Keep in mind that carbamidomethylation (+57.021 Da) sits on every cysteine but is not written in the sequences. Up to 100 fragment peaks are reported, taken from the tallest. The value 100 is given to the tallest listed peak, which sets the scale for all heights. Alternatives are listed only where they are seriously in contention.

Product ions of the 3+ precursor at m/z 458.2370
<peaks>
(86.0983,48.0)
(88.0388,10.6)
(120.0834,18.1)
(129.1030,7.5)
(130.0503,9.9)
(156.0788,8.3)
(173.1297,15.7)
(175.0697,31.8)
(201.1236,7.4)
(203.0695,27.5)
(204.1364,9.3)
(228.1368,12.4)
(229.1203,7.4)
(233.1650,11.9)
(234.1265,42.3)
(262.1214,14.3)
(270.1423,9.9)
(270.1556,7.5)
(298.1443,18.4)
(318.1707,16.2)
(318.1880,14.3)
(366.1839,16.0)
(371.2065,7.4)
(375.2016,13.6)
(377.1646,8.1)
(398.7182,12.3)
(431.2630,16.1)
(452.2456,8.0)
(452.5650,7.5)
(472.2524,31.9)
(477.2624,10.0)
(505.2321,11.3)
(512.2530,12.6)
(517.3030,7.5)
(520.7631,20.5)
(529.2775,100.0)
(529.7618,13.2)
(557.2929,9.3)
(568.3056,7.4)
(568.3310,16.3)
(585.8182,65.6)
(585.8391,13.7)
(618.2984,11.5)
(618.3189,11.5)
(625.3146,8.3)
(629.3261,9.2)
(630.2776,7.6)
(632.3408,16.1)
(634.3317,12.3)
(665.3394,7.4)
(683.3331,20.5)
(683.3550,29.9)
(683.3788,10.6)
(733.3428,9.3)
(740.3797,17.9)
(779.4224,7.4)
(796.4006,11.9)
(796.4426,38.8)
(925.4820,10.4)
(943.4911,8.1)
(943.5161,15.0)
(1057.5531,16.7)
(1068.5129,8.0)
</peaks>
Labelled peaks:
y2 +GK	204.1364
y4 +IN	431.2630
y5 +H	568.3310
y6 +D	683.3550
y7 +L	796.4426
y7^2	398.7182
y8 +F	943.4911
y8^2	472.2524
y9 +N	1057.5531
y9^2	529.2775
y10^2 +I	585.8182
y11^2 +S	629.3261
b2 +DS	203.0695
y1-H2O	129.1030
y6-H2O	665.3394
y8-H2O	925.4820
y9-NH3^2	520.7631
b3-H2O	298.1443
a1	88.0388
a2	175.0697
parent-NH3^3	452.5650
internal-SI-CO	173.1297
internal-SI	201.1236
internal-IN	228.1368
internal-LD	229.1203
internal-NF-CO	234.1265
internal-NF	262.1214
internal-INF	375.2016
L/I immonium	86.0983
F immonium	120.0834
Top candidate: DSINFLDHINGK
Est. probability: 0.99
Precursor mass error: +7.9 ppm; Matched intensity: 65%; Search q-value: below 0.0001; Source protein: Zinc finger matrin-type protein 2 (ZMAT2, Q96NC0); Protein positions: 91-102; Order not fixed by the main ion series: I9-N10, G11-K12

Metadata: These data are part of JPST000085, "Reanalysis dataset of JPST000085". Sample organism: Homo sapiens. Sample conditions: strain: 585A1 induced pluripotent stem cell line; material: cells. The proteins underwent trypsin digestion. Acquisition was done on TripleTOF 5600.